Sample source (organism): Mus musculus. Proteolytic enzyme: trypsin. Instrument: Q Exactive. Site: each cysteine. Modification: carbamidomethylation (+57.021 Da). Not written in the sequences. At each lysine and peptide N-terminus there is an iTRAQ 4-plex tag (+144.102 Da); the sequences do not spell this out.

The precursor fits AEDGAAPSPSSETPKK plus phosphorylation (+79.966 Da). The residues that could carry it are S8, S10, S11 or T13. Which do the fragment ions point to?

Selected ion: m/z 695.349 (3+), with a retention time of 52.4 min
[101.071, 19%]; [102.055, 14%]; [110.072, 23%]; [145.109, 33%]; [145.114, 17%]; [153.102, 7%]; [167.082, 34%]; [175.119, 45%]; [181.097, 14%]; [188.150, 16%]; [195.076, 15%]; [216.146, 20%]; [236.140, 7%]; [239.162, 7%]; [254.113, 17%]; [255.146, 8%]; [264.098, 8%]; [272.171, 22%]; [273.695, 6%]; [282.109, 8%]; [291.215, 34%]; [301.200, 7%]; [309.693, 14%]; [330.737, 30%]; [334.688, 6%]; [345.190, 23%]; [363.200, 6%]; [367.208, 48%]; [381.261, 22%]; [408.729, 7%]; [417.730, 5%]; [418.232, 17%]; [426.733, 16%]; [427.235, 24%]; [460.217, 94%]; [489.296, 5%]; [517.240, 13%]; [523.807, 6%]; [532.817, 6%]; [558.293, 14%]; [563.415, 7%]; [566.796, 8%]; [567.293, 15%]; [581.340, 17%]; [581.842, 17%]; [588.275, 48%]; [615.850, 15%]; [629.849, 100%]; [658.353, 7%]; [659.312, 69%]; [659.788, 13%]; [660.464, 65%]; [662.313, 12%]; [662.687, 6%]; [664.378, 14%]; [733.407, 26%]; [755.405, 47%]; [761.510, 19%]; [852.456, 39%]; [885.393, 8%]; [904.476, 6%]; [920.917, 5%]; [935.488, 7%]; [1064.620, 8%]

The site is S8: AEDGAAPS(ph)PSSETPKK. Placement on S8 fits y7^2 at 532.817, y8^2 at 581.340 and y7 at 1064.620; placement on S10 does not. Looking at y7^2 at 532.817, y8^2 at 581.340 and y7 at 1064.620, the match is with S8, not with S11. What is seen for y4^2 at 381.261, y8^2 at 581.340 and y4 at 761.510 fits S8 and does not fit T13.

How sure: 99%
Fragment matches:
imm. E 102.055
cleaved tag 145.109
a1 188.150
b1 216.146
y2-17^2 273.695
y1 291.215
y3^2 330.737
b2 345.190
y4^2 381.261
b3 460.217
y6^2 489.296
b4 517.240
y7-18^2 523.807
y7^2 532.817
y2 563.415
y8^2 581.340
y8^2 isotope 581.842
b5 588.275
y9-98^2 615.850
b6 659.312
y3 660.464
precursor-98^3 662.687
y10-98^2 664.378
y4 761.510
y7 1064.620